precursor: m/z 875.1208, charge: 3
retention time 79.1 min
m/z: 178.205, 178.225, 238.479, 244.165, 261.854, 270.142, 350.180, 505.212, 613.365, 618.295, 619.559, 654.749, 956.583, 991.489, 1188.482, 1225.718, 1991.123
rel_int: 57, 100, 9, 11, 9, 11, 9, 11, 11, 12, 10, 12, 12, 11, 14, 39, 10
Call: LPDYK[GG]PYPM[Oxidation]YPATTSLVNVVPK
How sure: toss-up, 60%
Peak labels: y12 (1225.718), b9++ (618.295), y9 (956.583), b7 (991.489), y12++ (613.365), internal-PYPM[Oxidation] (505.212), y2 (244.165)

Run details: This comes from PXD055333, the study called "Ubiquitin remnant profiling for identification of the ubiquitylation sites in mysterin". The sample was taken from Homo sapiens. The sample: strain: HEK293T; material: cells; genotype: mysterin ATPase mutant (K2426A/K2775A) overexpression; extract: K-ε-GG ubiquitin remnant peptide enrichment. Digestion enzyme: trypsin. MS2 spectra: HCD, acquired on Orbitrap Fusion Lumos.